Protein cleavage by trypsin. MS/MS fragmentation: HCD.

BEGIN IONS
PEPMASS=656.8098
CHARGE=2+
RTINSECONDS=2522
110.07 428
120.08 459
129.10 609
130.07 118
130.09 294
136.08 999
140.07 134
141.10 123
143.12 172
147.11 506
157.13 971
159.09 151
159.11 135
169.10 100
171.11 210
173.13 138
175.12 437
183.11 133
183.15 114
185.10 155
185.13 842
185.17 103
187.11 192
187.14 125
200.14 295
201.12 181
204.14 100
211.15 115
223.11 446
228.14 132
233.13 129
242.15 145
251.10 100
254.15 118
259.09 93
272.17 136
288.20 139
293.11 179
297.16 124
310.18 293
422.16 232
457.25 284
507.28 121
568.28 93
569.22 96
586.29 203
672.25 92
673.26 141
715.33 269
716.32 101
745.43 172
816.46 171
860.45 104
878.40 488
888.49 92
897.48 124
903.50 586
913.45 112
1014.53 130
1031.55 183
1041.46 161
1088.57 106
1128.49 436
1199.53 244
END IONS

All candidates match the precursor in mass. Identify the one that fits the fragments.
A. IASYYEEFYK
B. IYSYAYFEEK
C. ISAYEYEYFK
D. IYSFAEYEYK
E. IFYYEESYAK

Choose A, IASYYEEFYK. Matching b and y ions: 11 for A, 3 for B, 8 for C, 3 for D and 3 for E.

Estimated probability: 99%
Labelled peaks:
y1	147.11
y2	310.18
y3	457.25
y4	586.29
y5	715.33
y6	878.40
y7	1041.46
y8	1128.49
y9	1199.53
b2	185.13
b3	272.17
y1-H2O	129.10
y1-NH3	130.09
y4-H2O	568.28
b3-H2O	254.15
a2	157.13
internal-SY-CO	223.11
internal-SY	251.10
internal-EE	259.09
internal-YE	293.11
internal-YEE	422.16
immonium F	120.08
immonium Y	136.08